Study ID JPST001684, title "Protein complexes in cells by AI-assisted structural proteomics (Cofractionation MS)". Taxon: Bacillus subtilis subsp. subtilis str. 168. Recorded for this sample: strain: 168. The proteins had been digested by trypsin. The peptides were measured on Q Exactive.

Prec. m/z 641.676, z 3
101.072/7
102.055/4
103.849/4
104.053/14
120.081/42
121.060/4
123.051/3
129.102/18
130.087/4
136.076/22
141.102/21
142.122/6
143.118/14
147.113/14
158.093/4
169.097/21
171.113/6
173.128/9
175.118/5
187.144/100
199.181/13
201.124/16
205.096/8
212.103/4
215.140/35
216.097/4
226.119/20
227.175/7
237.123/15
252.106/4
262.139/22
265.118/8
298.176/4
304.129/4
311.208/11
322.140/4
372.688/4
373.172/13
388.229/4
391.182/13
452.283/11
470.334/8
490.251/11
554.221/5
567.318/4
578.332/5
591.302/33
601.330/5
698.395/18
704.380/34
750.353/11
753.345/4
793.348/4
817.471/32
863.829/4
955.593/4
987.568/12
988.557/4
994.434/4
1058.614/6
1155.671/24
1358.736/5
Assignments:
m/z 147.11: y(1)
m/z 262.14: y(2)
m/z 391.18: y(3)
m/z 490.25: y(4)
m/z 591.30: y(5)
m/z 704.38: y(6)
m/z 817.47: y(7)
m/z 987.57: y(9)
m/z 1058.61: y(10)
m/z 1155.67: y(11)
m/z 578.33: y(11)++
m/z 215.14: b(2)
m/z 129.10: y(1)-H2O
m/z 130.09: y(1)-NH3
m/z 373.17: y(3)-H2O
m/z 298.18: b(3)-H2O
m/z 750.35: b(7)-H2O
m/z 187.14: a(2)
m/z 141.10: int PA-CO
m/z 143.12: int GI-CO
m/z 169.10: int PA
m/z 171.11: int GI
m/z 173.13: int TV-CO
m/z 199.18: int IL-CO
m/z 201.12: int TV
m/z 226.12: int PAG
m/z 227.18: int IL
m/z 237.12: int TY-CO
m/z 265.12: int TY
m/z 304.13: int YTG-H2O
m/z 322.14: int YTG
m/z 452.28: int PAGIL
m/z 102.06: E immonium
m/z 104.05: M immonium
m/z 136.08: Y immonium
Putative IDs: {"TITYTGMPAGILLTVEDK": "99%"}
Modifications: none
Formula: C86H143N19O28S
Share of listed intensity explained: 77%
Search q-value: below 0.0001
From protein: UPF0173 metal-dependent hydrolase YtkL (ytkL, Q795U4)
Protein positions: 119-136
Organism: Bacillus subtilis
Order taken from the database: T1-I2, T3-M7, G10-I11